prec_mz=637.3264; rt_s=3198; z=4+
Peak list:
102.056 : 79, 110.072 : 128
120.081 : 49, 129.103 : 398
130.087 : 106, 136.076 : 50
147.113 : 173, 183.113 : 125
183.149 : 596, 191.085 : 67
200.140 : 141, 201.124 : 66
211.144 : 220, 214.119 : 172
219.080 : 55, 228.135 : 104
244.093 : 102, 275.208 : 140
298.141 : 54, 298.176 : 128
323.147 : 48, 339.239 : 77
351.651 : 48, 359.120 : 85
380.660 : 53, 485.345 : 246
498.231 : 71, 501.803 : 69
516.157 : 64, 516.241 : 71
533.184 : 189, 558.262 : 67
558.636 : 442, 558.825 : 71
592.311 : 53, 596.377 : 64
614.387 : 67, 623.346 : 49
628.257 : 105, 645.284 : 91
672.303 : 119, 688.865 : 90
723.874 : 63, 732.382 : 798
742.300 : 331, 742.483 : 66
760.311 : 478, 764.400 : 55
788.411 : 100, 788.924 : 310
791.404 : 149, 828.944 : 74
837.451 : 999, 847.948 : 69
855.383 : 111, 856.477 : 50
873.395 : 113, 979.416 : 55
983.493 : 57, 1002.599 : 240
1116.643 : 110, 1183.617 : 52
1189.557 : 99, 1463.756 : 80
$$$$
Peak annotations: 147.113 (y1), 275.208 (y2), 485.345 (y4), 614.387 (y5), 742.483 (y6), 1002.599 (y8), 501.803 (y8++), 1116.643 (y9), 558.825 (y9++), 623.346 (y10++), 688.865 (y11++), 1463.756 (y12), 732.382 (y12++), 788.924 (y13++), 837.451 (y14++), 558.636 (y14+++), 228.135 (b2), 516.241 (b5), 645.284 (b6), 760.311 (b7), 873.395 (b8), 129.103 (y1-H2O), 130.087 (y1-NH3), 596.377 (y5-H2O), 723.874 (y12-NH3++), 828.944 (y14-NH3++), 298.141 (b3-NH3), 498.231 (b5-H2O), 628.257 (b6-NH3), 742.300 (b7-H2O), 855.383 (b8-H2O), 200.140 (a2), 183.113 (int(IS-H2O)), 183.149 (int(LP-CO)), 191.085 (int(SM-CO)), 201.124 (int(IS)), 211.144 (int(LP)), 219.080 (int(SM)), 244.093 (int(NE)), 298.176 (int(PIS)), 339.239 (int(PLK)), 359.120 (int(NED)), 558.262 (int(PISME)), 672.303 (int(PISMEN)), 102.056 (imm E), 136.076 (imm Y)
Hits: {"QVSSNEDLPISMENPYKEPLKK": "99%"}
Mods: none
Precursor error: +1.2 ppm
Organism: Homo sapiens
Precursor neutral mass: 2545.276 Da
Stretches of unproven order: Q1-V2, S3-N5, P15-Y16, P19-L20

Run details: Derived from Homo sapiens. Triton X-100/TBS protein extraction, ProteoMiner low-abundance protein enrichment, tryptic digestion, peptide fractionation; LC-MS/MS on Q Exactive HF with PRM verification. Sample conditions: material: kidney tissue; method: LC-MS/MS, Q Exactive HF. Fragmentation | HCD.